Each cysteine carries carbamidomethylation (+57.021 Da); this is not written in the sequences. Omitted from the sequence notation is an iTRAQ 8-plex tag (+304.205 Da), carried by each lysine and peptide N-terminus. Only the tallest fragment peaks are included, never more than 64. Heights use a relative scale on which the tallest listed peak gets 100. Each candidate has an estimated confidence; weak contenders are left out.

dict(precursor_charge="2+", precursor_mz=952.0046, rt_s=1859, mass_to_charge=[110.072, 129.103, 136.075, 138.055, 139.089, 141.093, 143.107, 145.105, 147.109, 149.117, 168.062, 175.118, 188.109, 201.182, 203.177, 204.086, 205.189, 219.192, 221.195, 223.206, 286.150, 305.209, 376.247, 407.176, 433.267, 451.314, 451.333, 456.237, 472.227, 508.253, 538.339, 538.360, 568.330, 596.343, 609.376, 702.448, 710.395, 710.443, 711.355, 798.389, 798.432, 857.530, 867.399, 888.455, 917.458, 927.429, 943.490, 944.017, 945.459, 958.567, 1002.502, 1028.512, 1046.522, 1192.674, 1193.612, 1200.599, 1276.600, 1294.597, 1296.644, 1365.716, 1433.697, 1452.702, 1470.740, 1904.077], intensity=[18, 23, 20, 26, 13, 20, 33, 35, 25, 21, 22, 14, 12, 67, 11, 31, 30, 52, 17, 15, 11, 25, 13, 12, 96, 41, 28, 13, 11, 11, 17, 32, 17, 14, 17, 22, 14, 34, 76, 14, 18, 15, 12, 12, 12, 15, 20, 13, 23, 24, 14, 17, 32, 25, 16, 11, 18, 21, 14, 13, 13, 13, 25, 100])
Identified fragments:
136.08  immonium Y
433.27  b1
451.31  y1
538.36  y2
568.33  a2
596.34  b2
609.38  y3
710.44  y4
711.36  b3
798.39  b4
943.49  parent-NH3^2
945.46  b5
958.57  y6
1028.51  b6-H2O
1046.52  b6
1192.67  y8
1276.60  b8-H2O
1452.70  b10
1470.74  y10
Suggested sequence: QYDSFTFTASK
Confidence: 99%
Competing matches: none found
Elemental formula: C73[13C]14H131N19[15N]2O26; Calculated monoisotopic mass: 1901.9985 Da; Precursor error: -2.0 ppm; Intensity explained: 37%; Protein match: GOLD domain-containing protein (TMED7, A0ABI7Y1Z9); Residues the ladder does not order: none

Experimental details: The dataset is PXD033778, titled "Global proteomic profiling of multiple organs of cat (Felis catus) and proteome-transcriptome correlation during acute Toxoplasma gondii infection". Taxon: Felis catus. Sample details: time: 7 days post-infection. Protein cleavage by trypsin. Measured on TripleTOF 5600.